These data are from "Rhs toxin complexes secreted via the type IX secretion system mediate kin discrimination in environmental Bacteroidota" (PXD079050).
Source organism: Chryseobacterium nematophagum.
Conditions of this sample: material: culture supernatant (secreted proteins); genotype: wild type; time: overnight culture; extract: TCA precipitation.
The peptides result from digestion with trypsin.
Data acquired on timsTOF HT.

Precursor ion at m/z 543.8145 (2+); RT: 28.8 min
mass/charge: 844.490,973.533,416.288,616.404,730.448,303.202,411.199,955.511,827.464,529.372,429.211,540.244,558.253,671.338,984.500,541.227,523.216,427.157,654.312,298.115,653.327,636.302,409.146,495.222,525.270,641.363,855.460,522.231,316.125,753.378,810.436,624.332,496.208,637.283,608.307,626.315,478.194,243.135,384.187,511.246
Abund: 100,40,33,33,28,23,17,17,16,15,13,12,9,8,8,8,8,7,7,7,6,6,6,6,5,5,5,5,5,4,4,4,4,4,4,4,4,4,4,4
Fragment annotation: y8 844.490, y9 973.533, y4 416.288, y6 616.404, y7 730.448, y3 303.202, y8-NH3 827.464, y5 529.372, int. NNSI 429.211, b5-H2O 540.244, b5 558.253, b6 671.338, b5-NH3 541.227, b6-NH3 654.312, int. NNS-H2O 298.115, b6-H2O 653.327, int. NNS 316.125, b2 243.135
Best hit: LENNSIIVGK
Certainty: 0.99
Molecular formula: C47H83N13O16 | Calculated mass: 1085.6081 Da | Mass error: +5.9 ppm | Bond coverage: 7 of 9 | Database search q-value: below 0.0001